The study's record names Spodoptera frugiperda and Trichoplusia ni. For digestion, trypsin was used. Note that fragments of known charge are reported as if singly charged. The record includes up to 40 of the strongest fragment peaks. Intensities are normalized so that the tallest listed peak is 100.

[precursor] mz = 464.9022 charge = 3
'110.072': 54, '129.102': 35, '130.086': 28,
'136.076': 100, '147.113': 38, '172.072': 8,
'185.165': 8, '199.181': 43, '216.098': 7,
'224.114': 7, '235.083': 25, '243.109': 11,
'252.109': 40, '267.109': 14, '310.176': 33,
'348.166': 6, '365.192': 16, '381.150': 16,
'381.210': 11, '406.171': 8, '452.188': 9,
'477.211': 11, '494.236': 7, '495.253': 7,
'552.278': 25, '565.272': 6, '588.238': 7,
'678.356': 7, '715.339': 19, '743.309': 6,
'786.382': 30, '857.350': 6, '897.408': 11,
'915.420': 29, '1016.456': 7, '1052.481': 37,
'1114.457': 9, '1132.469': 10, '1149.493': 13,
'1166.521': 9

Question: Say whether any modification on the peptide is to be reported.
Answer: No modifications to list.

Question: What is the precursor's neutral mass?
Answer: 1391.685 Da, which is the difference m/z − 1.00728 multiplied by 3.

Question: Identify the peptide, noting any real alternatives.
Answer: {"IINHEAYGNAYK": "very strong"}

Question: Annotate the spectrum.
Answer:
y1 147.113
y2 310.176
y3 381.210
y4 495.253
y5 552.278
y6 715.339
y7 786.382
y8 915.420
y9 1052.481
y10 1166.521
b6 678.356
y1-H2O 129.102
y1-NH3 130.086
y8-H2O 897.408
y10-NH3 1149.493
a2 199.181
internal-GN 172.072
internal-NH-CO 224.114
internal-GNA 243.109
internal-NH 252.109
internal-HE 267.109
internal-INH 365.192
internal-NHE 381.150
internal-AYGN 406.171
internal-NHEA 452.188
internal-INHE 494.236
H immonium 110.072
Y immonium 136.076

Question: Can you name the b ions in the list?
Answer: b6.

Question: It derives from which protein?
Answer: Aurora kinase (LOC118278036, A0A9R0DH09, Spodoptera frugiperda), residues 14 to 25; it is shared, with other genes numbering 1.

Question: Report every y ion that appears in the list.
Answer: y1, y2, y3, y4, y5, y6, y7, y8, y9 and y10.